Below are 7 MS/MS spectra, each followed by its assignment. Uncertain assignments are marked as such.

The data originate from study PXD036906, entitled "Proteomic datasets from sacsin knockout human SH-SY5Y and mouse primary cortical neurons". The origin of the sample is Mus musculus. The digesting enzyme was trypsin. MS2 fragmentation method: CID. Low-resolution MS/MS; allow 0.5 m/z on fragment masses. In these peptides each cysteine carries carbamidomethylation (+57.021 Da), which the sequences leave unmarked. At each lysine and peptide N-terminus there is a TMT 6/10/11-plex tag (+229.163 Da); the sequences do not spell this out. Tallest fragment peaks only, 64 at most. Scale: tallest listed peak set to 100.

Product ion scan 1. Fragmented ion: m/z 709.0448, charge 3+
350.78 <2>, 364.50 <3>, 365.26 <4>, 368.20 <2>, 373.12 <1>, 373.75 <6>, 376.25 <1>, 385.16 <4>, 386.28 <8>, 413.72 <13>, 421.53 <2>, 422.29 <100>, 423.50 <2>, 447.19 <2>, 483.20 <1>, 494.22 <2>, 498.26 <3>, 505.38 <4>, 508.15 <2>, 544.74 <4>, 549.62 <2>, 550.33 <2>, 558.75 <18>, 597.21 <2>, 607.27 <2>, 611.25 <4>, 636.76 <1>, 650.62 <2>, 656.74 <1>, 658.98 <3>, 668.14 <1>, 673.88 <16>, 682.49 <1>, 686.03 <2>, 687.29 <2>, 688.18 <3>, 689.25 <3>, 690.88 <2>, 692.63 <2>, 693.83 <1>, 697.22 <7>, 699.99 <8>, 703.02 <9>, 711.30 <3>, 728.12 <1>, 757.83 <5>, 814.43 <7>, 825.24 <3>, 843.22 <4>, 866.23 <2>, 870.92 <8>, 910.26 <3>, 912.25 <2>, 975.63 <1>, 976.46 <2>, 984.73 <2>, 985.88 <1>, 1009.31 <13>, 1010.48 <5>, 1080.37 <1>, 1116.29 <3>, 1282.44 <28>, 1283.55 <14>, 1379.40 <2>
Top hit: RGGNNN(+0.98)GSEPSDVIIPLR, 98%
Share of listed intensity explained: 65%
Backbone bonds with an ion: 8 of 17
Protein: Ephrin-B2 (Efnb2, P52800)
Measured neutral mass: 2124.113 Da
Residues whose order the peaks leave open: G2-N5, G7-E9, P10-S11, D12-V13, P16-R18
Labelled peaks: 385.16 y3; 498.26 y4; 611.25 y5; 1009.31 y9; 505.38 y9^2; 1282.44 y12; 386.28 b1; 364.50 b5^2; 843.22 b6; 422.29 b6^2; 1116.29 b9; 558.75 b9^2; 650.62 b11^2; 757.83 b13^2; 814.43 b14^2; 597.21 b4-NH3; 711.30 b5-NH3; 910.26 b16-H2O^2; 703.02 precursor-H2O^3; 1010.48 y9 iso1; 1283.55 y12 iso1

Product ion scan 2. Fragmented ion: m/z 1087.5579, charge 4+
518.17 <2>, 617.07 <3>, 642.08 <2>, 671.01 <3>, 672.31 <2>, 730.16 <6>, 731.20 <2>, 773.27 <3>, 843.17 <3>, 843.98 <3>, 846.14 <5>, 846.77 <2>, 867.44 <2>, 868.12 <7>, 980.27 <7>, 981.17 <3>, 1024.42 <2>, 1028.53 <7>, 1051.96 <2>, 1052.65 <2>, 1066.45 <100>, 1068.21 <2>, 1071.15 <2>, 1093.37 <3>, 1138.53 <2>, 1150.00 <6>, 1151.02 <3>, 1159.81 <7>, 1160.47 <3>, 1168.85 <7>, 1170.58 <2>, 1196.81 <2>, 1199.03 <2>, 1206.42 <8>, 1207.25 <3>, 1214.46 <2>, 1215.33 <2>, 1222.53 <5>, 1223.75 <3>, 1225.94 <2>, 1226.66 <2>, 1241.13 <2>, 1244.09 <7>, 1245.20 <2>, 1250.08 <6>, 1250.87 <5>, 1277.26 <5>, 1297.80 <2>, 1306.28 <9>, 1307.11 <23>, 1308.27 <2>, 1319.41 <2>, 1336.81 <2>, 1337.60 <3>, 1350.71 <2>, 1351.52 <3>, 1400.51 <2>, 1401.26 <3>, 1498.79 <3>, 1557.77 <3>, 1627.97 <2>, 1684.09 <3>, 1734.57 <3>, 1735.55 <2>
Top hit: AEQLPSSALQGSEQREDQDEALPSSIQELHLLVQNTR isolated at M+1, 90%
Share of listed intensity explained: 26%
Backbone bonds with an ion: 12 of 36
Protein: Rab GTPase-binding effector protein 2 (Rabep2, Q91WG2)
Measured neutral mass: 4346.202 Da (M+1 peak)
Residues whose order the peaks leave open: A1-L4, P5-D17, Q18-D19, E20-A21, P23-I26, V33-R37
Labelled peaks: 617.07 y5; 730.16 y6; 843.17 y7; 980.27 y8; 1093.37 y9; 1222.53 y10; 1734.57 y15; 1024.42 y18^2; 671.01 b4; 1028.53 b17^2; 1150.00 b19^2; 1250.08 b21^2; 1307.11 b22^2; 1498.79 b26^2; 731.20 y6 iso1; 981.17 y8 iso1; 1735.55 y15 iso1

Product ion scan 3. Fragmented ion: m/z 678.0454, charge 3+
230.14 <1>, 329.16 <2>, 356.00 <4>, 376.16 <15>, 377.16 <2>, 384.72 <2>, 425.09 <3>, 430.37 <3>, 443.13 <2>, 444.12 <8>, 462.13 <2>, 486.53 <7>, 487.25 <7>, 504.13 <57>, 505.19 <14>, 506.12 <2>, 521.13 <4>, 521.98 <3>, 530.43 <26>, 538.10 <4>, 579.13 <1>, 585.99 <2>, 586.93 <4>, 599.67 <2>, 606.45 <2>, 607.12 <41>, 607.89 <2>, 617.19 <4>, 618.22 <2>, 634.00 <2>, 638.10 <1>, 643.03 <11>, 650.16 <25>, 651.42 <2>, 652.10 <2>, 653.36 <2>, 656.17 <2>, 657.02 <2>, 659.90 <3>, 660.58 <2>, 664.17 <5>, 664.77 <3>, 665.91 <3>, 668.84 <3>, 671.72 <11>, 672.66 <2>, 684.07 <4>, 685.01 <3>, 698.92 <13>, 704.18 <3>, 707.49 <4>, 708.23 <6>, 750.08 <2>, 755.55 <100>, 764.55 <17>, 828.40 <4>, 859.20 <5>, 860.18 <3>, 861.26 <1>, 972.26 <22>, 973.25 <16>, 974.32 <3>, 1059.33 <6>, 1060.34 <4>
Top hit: ENICLLPEESIQK isolated at M+1, 99%
Share of listed intensity explained: 65%
Backbone bonds with an ion: 7 of 12
Protein: S phase cyclin A-associated protein in the ER (Scaper, F8VQ70)
Measured neutral mass: 2031.114 Da (M+1 peak)
Residues whose order the peaks leave open: E1-C4, P7-E9
Labelled peaks: 376.16 y1; 504.13 y2; 617.19 y3; 704.18 y4; 1059.33 y7; 530.43 y7^2; 643.03 y9^2; 859.20 b5; 972.26 b6; 486.53 b6^2; 664.17 b9^2; 764.55 b11^2; 698.92 b10-H2O^2; 755.55 b11-H2O^2; 671.72 precursor-H2O^3; 377.16 y1 iso1; 505.19 y2 iso1; 860.18 b5 iso1; 973.25 b6 iso1; 1060.34 y7 iso1

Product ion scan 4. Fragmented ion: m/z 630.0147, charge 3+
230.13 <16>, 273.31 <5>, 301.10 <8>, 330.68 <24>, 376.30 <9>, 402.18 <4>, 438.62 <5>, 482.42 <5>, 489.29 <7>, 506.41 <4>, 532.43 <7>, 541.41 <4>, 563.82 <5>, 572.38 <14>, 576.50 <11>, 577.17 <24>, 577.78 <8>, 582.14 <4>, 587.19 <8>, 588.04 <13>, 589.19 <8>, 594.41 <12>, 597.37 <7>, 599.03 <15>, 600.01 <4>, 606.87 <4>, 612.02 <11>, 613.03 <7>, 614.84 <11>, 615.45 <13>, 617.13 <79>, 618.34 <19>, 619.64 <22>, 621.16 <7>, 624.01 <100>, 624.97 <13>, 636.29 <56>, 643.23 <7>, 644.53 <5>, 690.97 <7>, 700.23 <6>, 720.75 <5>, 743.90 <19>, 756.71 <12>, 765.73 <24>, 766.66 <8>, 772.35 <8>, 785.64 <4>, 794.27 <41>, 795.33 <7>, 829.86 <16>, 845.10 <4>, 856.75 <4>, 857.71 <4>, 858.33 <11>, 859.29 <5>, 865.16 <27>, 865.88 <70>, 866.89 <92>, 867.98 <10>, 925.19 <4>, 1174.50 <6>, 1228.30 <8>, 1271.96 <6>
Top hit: ATSQPPNSSEAGRK, 99%
Share of listed intensity explained: 44%
Backbone bonds with an ion: 9 of 13
Protein: Ena/VASP-like protein (Evl, P70429)
Measured neutral mass: 1887.022 Da
Residues whose order the peaks leave open: P6-N7, S8-E10, A11-G12
Labelled peaks: 376.30 y1; 532.43 y2; 330.68 y4^2; 482.42 y7^2; 1174.50 y9; 588.04 y9^2; 636.29 y10^2; 743.90 y12^2; 794.27 y13^2; 301.10 b1; 402.18 b2; 489.29 b3; 617.13 b4; 614.84 b10^2; 756.71 b13^2; 572.38 y3-NH3; 772.35 y5-NH3; 541.41 b9-H2O^2; 273.31 a1; 624.01 precursor-H2O^3

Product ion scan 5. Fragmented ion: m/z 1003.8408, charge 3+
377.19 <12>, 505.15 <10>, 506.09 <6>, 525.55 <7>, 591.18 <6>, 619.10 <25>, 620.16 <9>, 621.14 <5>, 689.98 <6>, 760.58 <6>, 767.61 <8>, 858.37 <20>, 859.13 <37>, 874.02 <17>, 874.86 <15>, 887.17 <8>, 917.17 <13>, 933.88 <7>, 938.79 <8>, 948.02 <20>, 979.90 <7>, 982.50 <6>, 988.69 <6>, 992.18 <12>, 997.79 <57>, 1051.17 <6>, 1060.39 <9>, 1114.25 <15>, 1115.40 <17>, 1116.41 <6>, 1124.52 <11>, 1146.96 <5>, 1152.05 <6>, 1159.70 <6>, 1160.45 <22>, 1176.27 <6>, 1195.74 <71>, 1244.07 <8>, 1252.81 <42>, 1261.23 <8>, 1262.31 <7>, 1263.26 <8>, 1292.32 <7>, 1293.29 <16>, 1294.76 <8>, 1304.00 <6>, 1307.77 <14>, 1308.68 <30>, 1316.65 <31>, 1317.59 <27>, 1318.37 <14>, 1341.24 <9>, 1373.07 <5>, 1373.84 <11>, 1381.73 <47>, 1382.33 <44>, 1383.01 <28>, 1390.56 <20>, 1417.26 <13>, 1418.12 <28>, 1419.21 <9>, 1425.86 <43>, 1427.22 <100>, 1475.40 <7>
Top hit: FQNPGNYLELANRFPQQAWEEAR isolated at M+2, 80%; alternatively FQNPGNYLELAN(+0.98)RFPQQAWEEAR isolated at M+1, 5%; alternatively something else, 15%
The 1 Da shift has two readings: isotope or deamidation.
Protein: S phase cyclin A-associated protein in the ER (Scaper, F8VQ70)
Measured neutral mass: 3008.501 Da (M+2 peak)
Labelled peaks under the best match: 689.98 y5; 1114.25 y9; 1261.23 y10; 858.37 y14^2; 377.19 b1; 505.15 b2; 619.10 b3; 887.17 b6; 1292.32 b9; 874.02 b13^2; 1060.39 b16^2; 1124.52 b17^2; 1159.70 b18^2; 1252.81 b19^2; 1381.73 b21^2; 1417.26 b22^2; 591.18 a3; 1115.40 b17-NH3^2 or b17-H2O^2; 620.16 b3 iso1; 1262.31 y10 iso1

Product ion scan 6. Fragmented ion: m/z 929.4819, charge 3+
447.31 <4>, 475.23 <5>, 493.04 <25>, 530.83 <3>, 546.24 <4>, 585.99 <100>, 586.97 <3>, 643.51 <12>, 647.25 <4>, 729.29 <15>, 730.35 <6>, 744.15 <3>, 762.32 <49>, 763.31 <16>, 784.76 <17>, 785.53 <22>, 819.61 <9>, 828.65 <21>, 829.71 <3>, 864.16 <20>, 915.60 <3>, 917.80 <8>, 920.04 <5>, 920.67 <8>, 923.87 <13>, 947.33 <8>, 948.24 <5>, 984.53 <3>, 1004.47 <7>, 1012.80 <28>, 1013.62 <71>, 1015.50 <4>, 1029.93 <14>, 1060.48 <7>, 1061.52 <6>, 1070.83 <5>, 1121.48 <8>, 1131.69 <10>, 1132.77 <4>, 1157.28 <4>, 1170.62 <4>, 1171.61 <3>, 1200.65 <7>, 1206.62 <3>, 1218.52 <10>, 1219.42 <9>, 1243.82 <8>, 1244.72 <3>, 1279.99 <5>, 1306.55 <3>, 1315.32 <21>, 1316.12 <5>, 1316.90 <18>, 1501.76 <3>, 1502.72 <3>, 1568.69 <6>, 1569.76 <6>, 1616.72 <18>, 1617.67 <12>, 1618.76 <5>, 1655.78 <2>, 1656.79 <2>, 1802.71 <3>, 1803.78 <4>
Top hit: ASSATDGQLASPGEN(+0.98)GEVRPGQAK, 98%
Share of listed intensity explained: 65%
Backbone bonds with an ion: 13 of 23
Protein: Protein kinase C epsilon type (Prkce, P16054)
Measured neutral mass: 2785.424 Da
Residues whose order the peaks leave open: G7-Q8, P12-E14, G16-E17, V18-R19, P20-K24
Labelled peaks: 729.29 y5; 493.04 y7^2; 585.99 y9^2; 643.51 y10^2; 1568.69 y13; 784.76 y13^2; 1655.78 y14; 864.16 y15^2; 920.67 y16^2; 1012.80 y18^2; 1243.82 y23^2; 475.23 b3; 546.24 b4; 647.25 b5; 762.32 b6; 947.33 b8; 1060.48 b9; 1131.69 b10; 1218.52 b11; 1501.76 b14; 1616.72 b15; 1802.71 b17; 1029.93 b19^2; 819.61 y14-H2O^2 or b7; 828.65 y14^2 or b16-H2O^2; 730.35 y5 iso1; 763.31 b6 iso1; 948.24 b8 iso1; 1132.77 b10 iso1; 1219.42 b11 iso1; 1502.72 b14 iso1; 1569.76 y13 iso1; 1617.67 b15 iso1; 1656.79 y14 iso1

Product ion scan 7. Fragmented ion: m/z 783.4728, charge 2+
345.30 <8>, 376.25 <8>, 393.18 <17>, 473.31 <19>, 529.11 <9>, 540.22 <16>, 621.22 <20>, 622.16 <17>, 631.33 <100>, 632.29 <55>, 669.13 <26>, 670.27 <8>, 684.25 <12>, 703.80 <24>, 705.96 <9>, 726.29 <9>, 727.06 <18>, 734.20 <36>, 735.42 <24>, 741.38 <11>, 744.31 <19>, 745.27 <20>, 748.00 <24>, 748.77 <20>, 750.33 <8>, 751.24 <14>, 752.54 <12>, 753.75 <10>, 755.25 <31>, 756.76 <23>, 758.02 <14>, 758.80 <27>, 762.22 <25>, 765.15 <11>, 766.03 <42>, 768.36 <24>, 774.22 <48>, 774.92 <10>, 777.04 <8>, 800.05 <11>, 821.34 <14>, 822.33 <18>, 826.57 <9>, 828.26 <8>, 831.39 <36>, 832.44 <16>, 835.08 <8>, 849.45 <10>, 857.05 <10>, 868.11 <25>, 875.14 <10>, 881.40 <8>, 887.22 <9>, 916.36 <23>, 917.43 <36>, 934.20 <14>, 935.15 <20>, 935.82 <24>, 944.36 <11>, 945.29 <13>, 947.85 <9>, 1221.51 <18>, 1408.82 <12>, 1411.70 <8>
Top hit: DYLLSLPTGK isolated at M+1, 99%
Share of listed intensity explained: 32%
Backbone bonds with an ion: 5 of 9
Measured neutral mass: 1564.931 Da (M+1 peak)
Residues whose order the peaks leave open: D1-L3, P7-G9
Labelled peaks: 376.25 y1; 631.33 y4; 744.31 y5; 831.39 y6; 944.36 y7; 621.22 b3; 734.20 b4; 821.34 b5; 916.36 b6-H2O; 774.22 precursor-H2O^2; 632.29 y4 iso1; 832.44 y6 iso1